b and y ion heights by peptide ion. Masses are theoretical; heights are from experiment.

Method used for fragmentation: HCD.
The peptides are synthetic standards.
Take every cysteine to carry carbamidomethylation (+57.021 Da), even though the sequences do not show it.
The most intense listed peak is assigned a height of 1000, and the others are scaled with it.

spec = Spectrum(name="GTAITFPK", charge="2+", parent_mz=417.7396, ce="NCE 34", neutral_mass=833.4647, MZ=[147.113, 159.076, 230.114, 244.166, 391.234, 492.282, 605.366, 676.403], relInt=[100, 150, 30, 1000, 170, 270, 160, 230], ion=["y1", "b2", "b3", "y2", "y3", "y4", "y5", "y6"])

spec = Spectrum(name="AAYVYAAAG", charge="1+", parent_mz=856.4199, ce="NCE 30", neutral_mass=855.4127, MZ=[143.081, 147.076, 218.114, 289.151, 306.145, 405.213, 452.214, 568.277, 639.314, 710.351, 781.388], relInt=[50, 20, 60, 80, 1000, 460, 100, 180, 200, 100, 20], ion=["b2", "y2", "y3", "y4", "b3", "b4", "y5", "b5", "b6", "b7", "b8"])

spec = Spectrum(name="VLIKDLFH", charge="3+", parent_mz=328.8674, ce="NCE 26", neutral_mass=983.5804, MZ=[156.077, 213.160, 303.145, 330.179, 386.721, 416.229, 443.263, 531.256, 659.351, 772.435], relInt=[670, 80, 310, 340, 310, 150, 280, 530, 1000, 140], ion=["y1", "b2", "y2", "y5++", "y6++", "y3", "y7++", "y4", "y5", "y6"])

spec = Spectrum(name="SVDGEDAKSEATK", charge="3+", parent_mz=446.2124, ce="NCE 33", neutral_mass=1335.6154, MZ=[147.113, 187.108, 248.160, 319.198, 332.187, 367.706, 425.219, 448.240, 489.741, 518.251, 535.272, 575.765, 625.299, 663.367, 734.404, 849.431, 978.474, 1035.495, 1150.522], relInt=[330, 280, 180, 140, 30, 90, 140, 40, 80, 400, 310, 1000, 20, 190, 210, 200, 30, 30, 10], ion=["y1", "b2", "y2", "y3", "y6++", "y7++", "y8++", "y4", "y9++", "y10++", "y5", "y11++", "y12++", "y6", "y7", "y8", "y9", "y10", "y11"])

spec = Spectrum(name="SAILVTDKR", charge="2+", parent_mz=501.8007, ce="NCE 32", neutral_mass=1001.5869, MZ=[159.076, 175.119, 272.160, 303.214, 309.682, 366.224, 385.245, 418.241, 422.766, 458.285, 484.313, 519.289, 618.357, 731.441, 844.525], relInt=[240, 140, 670, 720, 60, 240, 190, 70, 320, 60, 40, 490, 940, 1000, 180], ion=["b2", "y1", "b3", "y2", "y5++", "y6++", "b4", "y3", "y7++", "y8++", "b5", "y4", "y5", "y6", "y7"])

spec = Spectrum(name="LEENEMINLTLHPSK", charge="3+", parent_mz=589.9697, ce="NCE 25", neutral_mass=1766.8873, MZ=[147.113, 243.134, 331.198, 341.698, 372.177, 455.261, 468.257, 511.803, 577.324, 581.341, 615.262, 641.845, 682.388, 698.866, 746.303, 763.388, 795.472, 827.909, 859.387, 909.515, 1022.599], relInt=[24, 405, 226, 24, 36, 107, 83, 36, 83, 36, 95, 36, 226, 179, 83, 1000, 107, 476, 24, 250, 36], ion=["y1", "b2", "y3", "y6++", "b3", "y8++", "y4", "y9++", "y10++", "y5", "b5", "y11++", "y6", "y12++", "b6", "y13++", "y7", "y14++", "b7", "y8", "y9"])

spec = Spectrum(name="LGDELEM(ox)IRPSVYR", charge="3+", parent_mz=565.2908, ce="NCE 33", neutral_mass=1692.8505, MZ=[171.113, 175.119, 286.140, 389.222, 415.182, 445.764, 519.282, 583.803, 621.336, 640.345, 704.866, 762.380, 790.891], relInt=[150, 110, 120, 30, 50, 30, 90, 230, 100, 310, 260, 370, 1000], ion=["b2", "y1", "b3", "y6++", "b4", "y7++", "y8++", "y9++", "y5", "y10++", "y11++", "y12++", "y13++"])

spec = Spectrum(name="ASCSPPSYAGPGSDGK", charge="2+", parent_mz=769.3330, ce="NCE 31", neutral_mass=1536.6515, MZ=[147.113, 159.076, 204.134, 319.107, 319.161, 406.139, 406.193, 463.215, 518.241, 560.267, 566.767, 600.245, 610.283, 617.289, 688.326, 850.340, 851.389, 938.421, 1035.474, 1132.527, 1219.559, 1379.590], relInt=[60, 100, 130, 70, 60, 40, 30, 20, 150, 200, 1000, 20, 30, 340, 210, 20, 70, 130, 410, 790, 190, 20], ion=["y1", "b2", "y2", "b3", "y3", "b4", "y4", "y5", "y11++", "y6", "y12++", "b6", "y13++", "y7", "y8", "b8", "y9", "y10", "y11", "y12", "y13", "y14"])